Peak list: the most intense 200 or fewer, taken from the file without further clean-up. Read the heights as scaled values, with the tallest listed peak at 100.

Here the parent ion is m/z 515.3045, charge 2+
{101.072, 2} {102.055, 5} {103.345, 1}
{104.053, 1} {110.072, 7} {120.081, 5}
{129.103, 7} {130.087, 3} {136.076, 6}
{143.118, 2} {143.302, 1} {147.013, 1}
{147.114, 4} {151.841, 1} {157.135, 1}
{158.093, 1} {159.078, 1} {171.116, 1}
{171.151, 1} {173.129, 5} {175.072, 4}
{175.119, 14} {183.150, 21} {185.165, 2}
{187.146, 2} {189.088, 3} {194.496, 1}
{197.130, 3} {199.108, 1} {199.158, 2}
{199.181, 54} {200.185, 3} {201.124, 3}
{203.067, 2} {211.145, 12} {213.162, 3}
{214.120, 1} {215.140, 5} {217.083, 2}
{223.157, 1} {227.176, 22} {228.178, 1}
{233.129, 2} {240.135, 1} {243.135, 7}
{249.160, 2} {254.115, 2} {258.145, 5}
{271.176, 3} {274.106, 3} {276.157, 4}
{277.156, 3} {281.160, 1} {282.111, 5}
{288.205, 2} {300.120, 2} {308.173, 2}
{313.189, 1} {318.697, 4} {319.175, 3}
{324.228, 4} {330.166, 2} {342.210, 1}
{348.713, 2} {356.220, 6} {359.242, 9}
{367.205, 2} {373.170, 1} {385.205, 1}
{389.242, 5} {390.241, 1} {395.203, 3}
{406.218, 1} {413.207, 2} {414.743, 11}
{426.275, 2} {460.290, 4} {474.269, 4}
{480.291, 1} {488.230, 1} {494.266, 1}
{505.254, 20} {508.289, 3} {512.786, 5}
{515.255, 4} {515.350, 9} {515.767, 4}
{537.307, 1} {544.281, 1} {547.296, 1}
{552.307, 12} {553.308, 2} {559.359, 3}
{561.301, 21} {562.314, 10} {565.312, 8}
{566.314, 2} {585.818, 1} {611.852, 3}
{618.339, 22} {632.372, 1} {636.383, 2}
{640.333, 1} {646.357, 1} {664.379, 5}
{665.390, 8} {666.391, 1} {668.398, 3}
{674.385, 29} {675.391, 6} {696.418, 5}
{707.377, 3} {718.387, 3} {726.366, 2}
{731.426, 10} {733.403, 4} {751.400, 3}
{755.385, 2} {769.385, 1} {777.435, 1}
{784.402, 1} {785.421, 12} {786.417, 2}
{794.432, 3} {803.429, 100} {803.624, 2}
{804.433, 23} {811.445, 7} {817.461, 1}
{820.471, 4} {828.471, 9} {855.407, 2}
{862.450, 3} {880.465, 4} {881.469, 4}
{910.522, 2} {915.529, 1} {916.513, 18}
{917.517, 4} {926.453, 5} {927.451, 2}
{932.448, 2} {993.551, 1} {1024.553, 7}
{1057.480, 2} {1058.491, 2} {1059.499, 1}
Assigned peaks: {"803.429": "y7+", "199.181": "a2+", "674.385": "y6+", "804.433": "y7+ M+1", "227.176": "b2+", "561.301": "y5+", "916.513": "y8+", "175.119": "y1+", "785.421": "y7-H2O+", "359.242": "y3+", "243.135": "int(IE)", "356.220": "b3+", "675.391": "y6+ M+1", "215.140": "int(IE-CO)", "102.055": "imm E", "173.129": "int(LS-CO)", "474.269": "y4+", "917.517": "y8+ M+1", "175.072": "int(SD-CO)", "200.185": "a2+ M+1", "274.106": "int(SDA)", "201.124": "int(LS)", "271.176": "y2-NH3+", "288.205": "y2+", "330.166": "int(ELS)", "203.067": "int(SD)", "158.093": "y1-NH3+", "228.178": "b2+ M+1"}
Best hit: IIELSDALR, probability 99%
Modified residues: none | Molecular formula: C45H80N12O15 | Error: +7.6 ppm | Share of listed intensity explained: 47% | Backbone bonds with an ion: 8 of 8 | Observed mass: 1028.594 Da
Further peaks fit a co-eluting peptide: SGLHLGVSEIYLEK (3+, m/z 515.62): y1+ 147.114, b3+ 258.145, y2+ 276.157, y3+ 389.242, b4+ 395.203, b5+ 508.289, y4+ 552.307, b6+ 565.312, b7+ 664.379, y5+ 665.390, y6+ 794.432, y7+ 881.469

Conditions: The study covers Nitratidesulfovibrio vulgaris str. Hildenborough and Methanococcus maripaludis S2. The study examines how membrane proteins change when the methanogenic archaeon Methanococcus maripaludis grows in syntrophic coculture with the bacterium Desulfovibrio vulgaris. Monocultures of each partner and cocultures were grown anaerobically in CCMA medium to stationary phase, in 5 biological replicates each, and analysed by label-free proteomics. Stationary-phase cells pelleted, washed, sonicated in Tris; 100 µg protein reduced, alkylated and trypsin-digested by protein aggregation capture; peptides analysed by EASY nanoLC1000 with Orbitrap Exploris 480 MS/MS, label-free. Sample conditions: material: whole cells; medium: CCMA medium, anaerobic, 37 °C; time: stationary phase. Proteins were subjected to digestion with trypsin. Acquisition: HCD on Orbitrap Exploris 480.